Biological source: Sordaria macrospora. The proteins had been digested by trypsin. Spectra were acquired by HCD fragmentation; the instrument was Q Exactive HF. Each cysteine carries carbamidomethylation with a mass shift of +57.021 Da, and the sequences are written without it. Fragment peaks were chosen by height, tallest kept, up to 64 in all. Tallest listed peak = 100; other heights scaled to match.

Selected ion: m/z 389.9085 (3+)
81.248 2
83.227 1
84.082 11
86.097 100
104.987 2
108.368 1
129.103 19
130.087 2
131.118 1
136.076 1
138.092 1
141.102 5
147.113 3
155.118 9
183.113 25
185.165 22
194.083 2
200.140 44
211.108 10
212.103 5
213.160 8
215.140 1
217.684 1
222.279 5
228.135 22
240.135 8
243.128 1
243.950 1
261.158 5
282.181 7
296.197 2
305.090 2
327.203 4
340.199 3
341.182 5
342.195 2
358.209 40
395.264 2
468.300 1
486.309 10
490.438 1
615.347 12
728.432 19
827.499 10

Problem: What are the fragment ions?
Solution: 147.113 -> y1 +K, 261.158 -> y2 +N, 358.209 -> y3 +P, 486.309 -> y4 +K, 615.347 -> y5 +E, 728.432 -> y6 +I, 827.499 -> y7 +V, 228.135 -> b2 +LN, 129.103 -> y1-H2O, 130.087 -> y1-NH3, 340.199 -> y3-H2O, 341.182 -> y3-NH3, 211.108 -> b2-NH3, 200.140 -> a2, 185.165 -> internal IV-CO, 212.103 -> internal PN, 213.160 -> internal IV, 327.203 -> internal NIV, 84.082 -> Imm-K-NH3, 86.097 -> Imm-L/I

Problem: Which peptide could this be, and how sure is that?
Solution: LNIVIEKPNK
Conf.: 0.99

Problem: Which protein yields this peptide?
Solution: Mitochondrial acidic protein MAM33 (SMACR_06428, A0A8S8ZDT6), residues 163 to 172.

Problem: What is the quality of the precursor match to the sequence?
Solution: theoretical_mz=389.9080; error=+1.2 ppm.

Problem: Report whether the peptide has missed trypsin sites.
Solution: The peptide contains none.

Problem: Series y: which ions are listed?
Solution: y1, y2, y3, y4, y5, y6 and y7.